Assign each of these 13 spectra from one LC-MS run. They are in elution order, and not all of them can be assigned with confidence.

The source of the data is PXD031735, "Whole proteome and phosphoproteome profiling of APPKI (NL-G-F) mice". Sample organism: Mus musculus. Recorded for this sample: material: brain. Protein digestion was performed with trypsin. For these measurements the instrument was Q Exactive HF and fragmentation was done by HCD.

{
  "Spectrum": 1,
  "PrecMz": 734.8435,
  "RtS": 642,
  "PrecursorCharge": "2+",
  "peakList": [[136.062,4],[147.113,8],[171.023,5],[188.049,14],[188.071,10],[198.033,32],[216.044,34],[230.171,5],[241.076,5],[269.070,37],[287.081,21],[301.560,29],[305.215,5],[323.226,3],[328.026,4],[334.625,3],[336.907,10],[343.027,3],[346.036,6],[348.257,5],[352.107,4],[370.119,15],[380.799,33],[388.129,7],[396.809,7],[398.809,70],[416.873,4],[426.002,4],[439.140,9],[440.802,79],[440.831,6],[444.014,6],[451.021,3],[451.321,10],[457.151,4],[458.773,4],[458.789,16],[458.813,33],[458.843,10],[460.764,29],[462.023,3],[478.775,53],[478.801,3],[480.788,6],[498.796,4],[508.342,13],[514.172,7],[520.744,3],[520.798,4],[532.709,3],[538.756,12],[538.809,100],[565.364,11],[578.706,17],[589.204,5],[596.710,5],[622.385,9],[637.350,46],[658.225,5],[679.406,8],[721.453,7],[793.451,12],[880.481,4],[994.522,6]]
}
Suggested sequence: [+304.2071]-T[+79.9663]HS[+79.9663]GGNK[+304.2071], very low, 35%
Observed mass: 1467.672 Da
Fragment annotation:
- 305.215: cleaved tag
- 451.321: y1
- 565.364: y2
- 622.385: y3
- 679.406: y4

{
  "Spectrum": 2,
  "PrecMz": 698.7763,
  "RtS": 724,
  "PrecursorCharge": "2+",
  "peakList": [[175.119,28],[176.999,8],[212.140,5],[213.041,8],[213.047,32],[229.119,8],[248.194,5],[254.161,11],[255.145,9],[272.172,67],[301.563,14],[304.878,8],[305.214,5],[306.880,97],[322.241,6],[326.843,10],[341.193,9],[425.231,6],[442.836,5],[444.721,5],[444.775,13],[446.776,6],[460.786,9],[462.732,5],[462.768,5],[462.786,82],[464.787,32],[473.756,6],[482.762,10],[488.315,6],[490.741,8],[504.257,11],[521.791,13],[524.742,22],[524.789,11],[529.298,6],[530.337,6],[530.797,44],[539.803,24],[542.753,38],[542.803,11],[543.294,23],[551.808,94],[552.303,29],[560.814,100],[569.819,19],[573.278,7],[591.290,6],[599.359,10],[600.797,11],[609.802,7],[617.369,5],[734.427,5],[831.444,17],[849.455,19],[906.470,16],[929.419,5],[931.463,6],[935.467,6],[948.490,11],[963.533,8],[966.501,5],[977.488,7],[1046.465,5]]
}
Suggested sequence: unknown
Observed mass: 1395.538 Da

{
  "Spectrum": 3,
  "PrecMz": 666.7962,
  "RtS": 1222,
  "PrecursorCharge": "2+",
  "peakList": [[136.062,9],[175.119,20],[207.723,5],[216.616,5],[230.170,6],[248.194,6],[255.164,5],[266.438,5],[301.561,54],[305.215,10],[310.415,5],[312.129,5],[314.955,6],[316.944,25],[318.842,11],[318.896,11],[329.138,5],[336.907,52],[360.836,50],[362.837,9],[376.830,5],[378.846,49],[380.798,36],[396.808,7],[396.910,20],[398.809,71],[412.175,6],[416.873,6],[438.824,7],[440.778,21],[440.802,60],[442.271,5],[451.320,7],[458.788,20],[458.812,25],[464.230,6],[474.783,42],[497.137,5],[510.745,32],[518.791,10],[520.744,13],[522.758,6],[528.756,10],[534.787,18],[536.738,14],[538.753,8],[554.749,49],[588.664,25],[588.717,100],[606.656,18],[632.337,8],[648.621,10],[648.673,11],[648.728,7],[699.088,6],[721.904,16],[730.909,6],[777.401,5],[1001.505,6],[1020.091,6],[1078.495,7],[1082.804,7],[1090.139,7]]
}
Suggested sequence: unidentified
Observed mass: 1331.578 Da

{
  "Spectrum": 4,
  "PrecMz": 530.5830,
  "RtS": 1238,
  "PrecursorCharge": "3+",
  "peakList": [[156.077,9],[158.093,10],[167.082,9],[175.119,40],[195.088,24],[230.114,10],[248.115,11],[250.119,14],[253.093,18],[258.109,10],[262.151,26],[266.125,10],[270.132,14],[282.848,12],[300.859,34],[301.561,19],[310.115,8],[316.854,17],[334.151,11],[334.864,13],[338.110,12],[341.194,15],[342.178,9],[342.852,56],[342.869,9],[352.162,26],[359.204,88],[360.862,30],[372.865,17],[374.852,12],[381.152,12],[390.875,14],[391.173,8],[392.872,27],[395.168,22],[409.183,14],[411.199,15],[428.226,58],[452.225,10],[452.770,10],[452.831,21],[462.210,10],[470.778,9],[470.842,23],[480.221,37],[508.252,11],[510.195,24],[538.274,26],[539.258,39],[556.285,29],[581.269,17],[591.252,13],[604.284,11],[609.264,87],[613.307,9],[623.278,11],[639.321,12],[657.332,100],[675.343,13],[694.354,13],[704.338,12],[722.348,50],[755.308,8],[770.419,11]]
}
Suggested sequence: none found
Observed mass: 1588.727 Da

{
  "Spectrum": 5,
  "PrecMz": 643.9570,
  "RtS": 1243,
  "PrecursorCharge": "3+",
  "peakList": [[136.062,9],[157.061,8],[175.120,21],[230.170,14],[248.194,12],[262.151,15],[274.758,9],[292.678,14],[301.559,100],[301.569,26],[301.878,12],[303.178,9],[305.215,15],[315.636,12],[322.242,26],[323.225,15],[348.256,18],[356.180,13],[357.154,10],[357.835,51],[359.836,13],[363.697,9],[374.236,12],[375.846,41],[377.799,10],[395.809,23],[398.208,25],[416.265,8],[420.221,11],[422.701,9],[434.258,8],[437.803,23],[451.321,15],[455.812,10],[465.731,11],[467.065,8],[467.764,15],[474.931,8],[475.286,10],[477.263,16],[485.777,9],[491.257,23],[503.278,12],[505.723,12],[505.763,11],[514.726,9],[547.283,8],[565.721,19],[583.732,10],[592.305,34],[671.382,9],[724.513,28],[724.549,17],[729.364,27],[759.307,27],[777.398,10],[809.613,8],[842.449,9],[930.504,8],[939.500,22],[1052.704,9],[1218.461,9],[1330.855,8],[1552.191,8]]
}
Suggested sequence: [+304.2071]-S[+79.9663]THNS[+79.9663]PIHTATGSR, medium, 80% or [+304.2071]-ST[+79.9663]HNS[+79.9663]PIHTATGSR, very low, 15%
The fragments leave the site open.
Observed mass: 1928.849 Da
Fragment annotation for the leading candidate:
- 175.120: y1
- 262.151: y2
- 305.215: cleaved tag
- 356.180: y7-H2O(2+)
- 363.697: b4-H3PO4(2+)
- 420.221: y4
- 475.286: b2-H3PO4
- 491.257: y5
- 592.305: y6
- 729.364: y7
- 842.449: y8
- 939.500: y9

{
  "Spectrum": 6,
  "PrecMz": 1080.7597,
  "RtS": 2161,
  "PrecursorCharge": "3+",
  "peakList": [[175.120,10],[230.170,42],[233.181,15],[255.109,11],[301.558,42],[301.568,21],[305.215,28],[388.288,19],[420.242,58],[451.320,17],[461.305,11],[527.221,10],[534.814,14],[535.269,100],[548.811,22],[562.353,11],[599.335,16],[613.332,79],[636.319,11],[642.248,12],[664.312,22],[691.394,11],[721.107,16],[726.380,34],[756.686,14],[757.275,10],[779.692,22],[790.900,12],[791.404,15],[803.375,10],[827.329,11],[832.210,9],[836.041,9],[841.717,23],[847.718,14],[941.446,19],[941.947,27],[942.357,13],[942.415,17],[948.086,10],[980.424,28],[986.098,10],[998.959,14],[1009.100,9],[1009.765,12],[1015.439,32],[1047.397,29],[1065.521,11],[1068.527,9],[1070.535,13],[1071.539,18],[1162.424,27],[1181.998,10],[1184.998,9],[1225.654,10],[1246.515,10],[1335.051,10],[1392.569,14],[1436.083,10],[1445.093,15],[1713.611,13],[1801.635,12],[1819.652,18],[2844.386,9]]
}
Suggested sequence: none found
Observed mass: 3239.257 Da

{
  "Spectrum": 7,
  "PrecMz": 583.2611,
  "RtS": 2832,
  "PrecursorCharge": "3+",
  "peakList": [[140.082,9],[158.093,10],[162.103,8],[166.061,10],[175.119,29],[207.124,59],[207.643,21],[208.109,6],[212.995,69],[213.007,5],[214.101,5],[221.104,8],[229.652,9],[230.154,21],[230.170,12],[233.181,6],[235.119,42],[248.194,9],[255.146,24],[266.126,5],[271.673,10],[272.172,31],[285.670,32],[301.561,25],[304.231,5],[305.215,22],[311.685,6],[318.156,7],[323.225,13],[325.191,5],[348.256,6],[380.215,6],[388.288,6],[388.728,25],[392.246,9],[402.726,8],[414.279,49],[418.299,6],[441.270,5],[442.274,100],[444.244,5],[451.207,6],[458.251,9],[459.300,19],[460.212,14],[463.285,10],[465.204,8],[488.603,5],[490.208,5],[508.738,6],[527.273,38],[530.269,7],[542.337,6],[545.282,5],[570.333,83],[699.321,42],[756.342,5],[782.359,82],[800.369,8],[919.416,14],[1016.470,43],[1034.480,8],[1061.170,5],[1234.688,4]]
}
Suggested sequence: [+304.2071]-HQPHM[+15.9949]GDS[+79.9663]WPR, fairly high, 90%
Precursor mass error: -0.4 ppm
Matched intensity: 41%
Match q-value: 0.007
Observed mass: 1746.761 Da
Stretches of unproven order: P3-H4, M5-S8
Fragment annotation:
- 158.093: y1-NH3
- 175.119: y1
- 255.146: y2-NH3
- 272.172: y2
- 285.670: b2(2+)
- 305.215: cleaved tag
- 325.191: b3-H2O(2+)
- 402.726: b4(2+)
- 414.279: a1
- 442.274: b1
- 458.251: y3
- 527.273: y4-H3PO4
- 542.337: a2
- 570.333: b2
- 699.321: y6-H3PO4

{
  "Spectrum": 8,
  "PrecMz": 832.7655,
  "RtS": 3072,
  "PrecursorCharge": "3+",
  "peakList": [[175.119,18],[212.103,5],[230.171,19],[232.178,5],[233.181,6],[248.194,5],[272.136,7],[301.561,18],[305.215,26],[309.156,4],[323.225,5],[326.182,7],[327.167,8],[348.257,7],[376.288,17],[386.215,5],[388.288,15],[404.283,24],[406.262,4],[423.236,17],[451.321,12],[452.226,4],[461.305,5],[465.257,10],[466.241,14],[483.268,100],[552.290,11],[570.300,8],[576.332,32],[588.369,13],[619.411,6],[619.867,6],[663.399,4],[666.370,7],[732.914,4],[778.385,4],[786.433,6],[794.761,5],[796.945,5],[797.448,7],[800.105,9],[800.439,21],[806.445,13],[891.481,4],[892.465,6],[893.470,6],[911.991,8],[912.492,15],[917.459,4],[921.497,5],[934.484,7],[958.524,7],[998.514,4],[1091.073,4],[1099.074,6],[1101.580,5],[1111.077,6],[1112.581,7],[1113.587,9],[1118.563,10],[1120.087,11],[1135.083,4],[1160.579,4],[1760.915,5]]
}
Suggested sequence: [+304.2071]-VGDTEK[+304.2071]PEPERS[+79.9663]PPNR, high, 99%
Precursor mass error: +3.2 ppm
Matched intensity: 57%
Observed mass: 2495.275 Da
Stretches of unproven order: T4-K6, P7-E8, P9-S12, P14-N15
Fragment annotation:
- 175.119: y1
- 212.103: internal PN
- 272.136: y2-NH3
- 305.215: cleaved tag
- 309.156: internal PPN
- 376.288: a1
- 386.215: y3
- 404.283: b1
- 461.305: b2
- 465.257: y4-H2O
- 466.241: y4-NH3
- 483.268: y4
- 552.290: y5-H3PO4
- 576.332: b3
- 619.867: b6(2+)
- 663.399: internal TEK[+304.2071]
- 732.914: b8(2+)
- 796.945: y11-H3PO4(2+)
- 797.448: y11-H3PO4(2+) isotope
- 800.105: precursor-H3PO4(3+)
- 800.439: precursor-H3PO4(3+) isotope
- 911.991: y13-H3PO4(2+)
- 912.492: y13-H3PO4(2+) isotope
- 934.484: y8-H3PO4
- 958.524: b12-H3PO4(2+)
- 998.514: b12-H2O(2+)
- 1160.579: y10-H3PO4

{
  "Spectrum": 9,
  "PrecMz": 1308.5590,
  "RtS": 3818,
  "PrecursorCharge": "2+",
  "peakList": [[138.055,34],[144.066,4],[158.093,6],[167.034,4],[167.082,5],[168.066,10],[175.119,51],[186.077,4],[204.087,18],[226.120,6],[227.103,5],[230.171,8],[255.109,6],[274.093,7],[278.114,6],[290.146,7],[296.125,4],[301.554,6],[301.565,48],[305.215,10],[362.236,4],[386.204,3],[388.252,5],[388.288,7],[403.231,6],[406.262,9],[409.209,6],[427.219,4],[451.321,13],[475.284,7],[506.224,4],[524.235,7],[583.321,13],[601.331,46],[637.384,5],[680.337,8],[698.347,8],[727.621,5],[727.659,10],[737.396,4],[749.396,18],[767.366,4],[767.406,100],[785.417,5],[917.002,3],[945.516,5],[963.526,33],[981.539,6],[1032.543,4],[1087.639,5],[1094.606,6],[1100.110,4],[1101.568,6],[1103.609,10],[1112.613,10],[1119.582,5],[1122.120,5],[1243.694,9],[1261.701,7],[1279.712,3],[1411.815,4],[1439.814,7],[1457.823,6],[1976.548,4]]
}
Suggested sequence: no reliable match
Observed mass: 2615.103 Da

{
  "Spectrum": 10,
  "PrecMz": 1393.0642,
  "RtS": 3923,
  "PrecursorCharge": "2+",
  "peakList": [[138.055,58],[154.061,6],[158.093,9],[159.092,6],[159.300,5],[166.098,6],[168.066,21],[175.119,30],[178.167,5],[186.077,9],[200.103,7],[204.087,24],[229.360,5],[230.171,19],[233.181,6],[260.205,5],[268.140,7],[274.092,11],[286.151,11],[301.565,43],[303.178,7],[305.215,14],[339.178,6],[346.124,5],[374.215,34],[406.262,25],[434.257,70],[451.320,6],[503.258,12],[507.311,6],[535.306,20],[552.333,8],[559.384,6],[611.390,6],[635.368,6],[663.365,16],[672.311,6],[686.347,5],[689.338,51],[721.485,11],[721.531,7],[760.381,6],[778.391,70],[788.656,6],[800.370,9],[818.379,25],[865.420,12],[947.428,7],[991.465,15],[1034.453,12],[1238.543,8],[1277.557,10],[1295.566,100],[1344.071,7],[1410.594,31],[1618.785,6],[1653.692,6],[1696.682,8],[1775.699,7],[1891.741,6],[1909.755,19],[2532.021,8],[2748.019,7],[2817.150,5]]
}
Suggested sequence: [+304.2071]-ETQDSGS[+79.9663]GNDDGGFSEEWEAQR, fairly high, 95% or [+304.2071]-ETQDS[+79.9663]GSGNDDGGFSEEWEAQR, very low, 5%
The fragments leave the site open.
Precursor mass error: +1.1 ppm
Matched intensity: 67%
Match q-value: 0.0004
Observed mass: 2784.114 Da
Stretches of unproven order: G6-S7, G8-D10, G13-F14
Fragment annotation for the leading candidate:
- 158.093: y1-NH3
- 159.092: immonium W
- 175.119: y1
- 200.103: internal AQ
- 286.151: y2-NH3
- 303.178: y2
- 305.215: cleaved tag
- 346.124: internal SEE
- 374.215: y3
- 406.262: a1
- 434.257: b1
- 503.258: y4
- 507.311: a2
- 535.306: b2
- 635.368: a3
- 663.365: b3
- 672.311: y5-NH3
- 689.338: y5
- 760.381: b4-H2O
- 778.391: b4
- 800.370: y6-H2O
- 818.379: y6
- 865.420: b5
- 947.428: y7
- 991.465: b7-H3PO4
- 1034.453: y8
- 1238.543: y10
- 1277.557: b10-H3PO4
- 1295.566: y11
- 1344.071: precursor-H3PO4(2+)
- 1410.594: y12
- 1653.692: b14-H3PO4
- 1696.682: y15
- 1909.755: y18-H3PO4

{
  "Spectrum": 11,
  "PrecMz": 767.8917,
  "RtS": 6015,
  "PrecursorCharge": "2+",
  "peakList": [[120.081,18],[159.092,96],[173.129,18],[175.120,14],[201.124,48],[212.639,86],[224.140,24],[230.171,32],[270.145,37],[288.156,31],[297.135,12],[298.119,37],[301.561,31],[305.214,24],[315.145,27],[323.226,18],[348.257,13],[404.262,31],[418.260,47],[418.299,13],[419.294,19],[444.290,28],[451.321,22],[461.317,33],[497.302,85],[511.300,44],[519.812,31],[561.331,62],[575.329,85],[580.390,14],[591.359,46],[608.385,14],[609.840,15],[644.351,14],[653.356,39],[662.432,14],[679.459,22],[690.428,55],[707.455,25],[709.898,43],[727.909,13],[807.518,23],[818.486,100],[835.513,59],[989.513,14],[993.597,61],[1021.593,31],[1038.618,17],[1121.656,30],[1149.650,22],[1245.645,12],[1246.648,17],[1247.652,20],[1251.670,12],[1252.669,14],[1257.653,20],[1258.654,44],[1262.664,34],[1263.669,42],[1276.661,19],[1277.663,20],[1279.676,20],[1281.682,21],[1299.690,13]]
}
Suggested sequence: [+304.2071]-RFVQWQS[+79.9663]SI, medium, 80% or [+304.2071]-RFVQWQSS[+79.9663]I, very low, 20%
The fragments leave the site open.
Observed mass: 1533.769 Da
Fragment annotation for the leading candidate:
- 120.081: immonium F
- 159.092: immonium W
- 201.124: y2-H2O
- 288.156: y3-H3PO4
- 305.214: cleaved tag
- 315.145: internal QW
- 418.260: b4(2+)
- 461.317: b1
- 511.300: b5(2+)
- 575.329: b6(2+)
- 580.390: a2
- 591.359: b2-NH3
- 608.385: b2
- 609.840: b7-H3PO4(2+)
- 653.356: b8-H3PO4(2+)
- 679.459: a3
- 690.428: b3-NH3
- 707.455: b3
- 807.518: a4
- 818.486: b4-NH3
- 835.513: b4
- 993.597: a5
- 1021.593: b5
- 1121.656: a6
- 1149.650: b6

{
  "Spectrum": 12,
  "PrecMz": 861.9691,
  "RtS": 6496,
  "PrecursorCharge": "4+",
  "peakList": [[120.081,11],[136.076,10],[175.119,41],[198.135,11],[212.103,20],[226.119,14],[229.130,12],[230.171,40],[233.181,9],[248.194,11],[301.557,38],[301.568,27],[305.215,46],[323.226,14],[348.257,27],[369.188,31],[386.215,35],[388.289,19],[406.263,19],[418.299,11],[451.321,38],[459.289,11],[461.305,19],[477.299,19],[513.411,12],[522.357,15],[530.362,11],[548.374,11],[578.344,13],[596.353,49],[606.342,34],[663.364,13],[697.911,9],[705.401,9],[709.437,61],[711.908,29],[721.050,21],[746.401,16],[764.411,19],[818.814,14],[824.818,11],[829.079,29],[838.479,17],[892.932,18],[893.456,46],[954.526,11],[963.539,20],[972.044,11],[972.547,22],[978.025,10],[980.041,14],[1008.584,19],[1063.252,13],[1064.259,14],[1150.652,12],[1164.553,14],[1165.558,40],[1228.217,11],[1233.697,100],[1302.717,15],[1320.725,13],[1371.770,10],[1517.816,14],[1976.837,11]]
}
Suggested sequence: [+304.2071]-TAEGTEPK[+304.2071]PQGAIRS[+79.9663]PQGLELPLPNR, high, 99%
Precursor mass error: +1.4 ppm
Matched intensity: 50%
Observed mass: 3443.847 Da
Stretches of unproven order: P7-K8, P9-S15, P16-Q17, G18-L19, P22-L23, P24-N25
Fragment annotation:
- 175.119: y1
- 212.103: internal PN
- 226.119: internal PQ
- 305.215: cleaved tag
- 369.188: y3-NH3
- 386.215: y3
- 406.263: b1
- 459.289: b2-H2O
- 477.299: b2
- 530.362: internal PK[+304.2071]
- 578.344: a3
- 596.353: y5
- 606.342: b3
- 663.364: b4
- 709.437: y6
- 711.908: b8(2+)
- 746.401: b5-H2O
- 764.411: b5
- 838.479: y7
- 893.456: b6
- 1008.584: y9
- 1233.697: y11
- 1302.717: y12-H3PO4

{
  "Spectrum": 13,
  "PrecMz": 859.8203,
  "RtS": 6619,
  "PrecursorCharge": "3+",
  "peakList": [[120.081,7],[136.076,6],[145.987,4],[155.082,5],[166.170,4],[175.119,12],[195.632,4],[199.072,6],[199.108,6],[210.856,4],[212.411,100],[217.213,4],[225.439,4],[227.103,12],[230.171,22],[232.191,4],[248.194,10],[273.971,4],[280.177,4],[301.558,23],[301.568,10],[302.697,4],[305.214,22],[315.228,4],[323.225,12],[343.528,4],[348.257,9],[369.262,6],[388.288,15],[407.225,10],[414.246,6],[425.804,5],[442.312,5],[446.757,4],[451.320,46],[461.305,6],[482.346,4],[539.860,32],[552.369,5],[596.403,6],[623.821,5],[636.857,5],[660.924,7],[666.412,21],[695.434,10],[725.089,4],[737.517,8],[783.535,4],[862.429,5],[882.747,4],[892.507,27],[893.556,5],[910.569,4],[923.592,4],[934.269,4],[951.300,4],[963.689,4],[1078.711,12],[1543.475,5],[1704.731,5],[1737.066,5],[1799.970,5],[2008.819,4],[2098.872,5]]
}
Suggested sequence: [+304.2071]-K[+304.2071]LIDLES[+79.9663]PTPESQK[+304.2071], fairly high, 95%
Precursor mass error: +4.1 ppm
Matched intensity: 34%
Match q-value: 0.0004
Observed mass: 2576.439 Da
Stretches of unproven order: S7-T9, P10-E11, S12-Q13
Fragment annotation:
- 305.214: cleaved tag
- 369.262: b1(2+)
- 425.804: b2(2+)
- 446.757: y5(2+)
- 451.320: y1
- 482.346: b3(2+)
- 539.860: b4(2+)
- 596.403: b5(2+)
- 660.924: b6(2+)
- 666.412: y3
- 695.434: b7-H3PO4(2+)
- 737.517: b1
- 892.507: y5
- 963.689: b3
- 1078.711: b4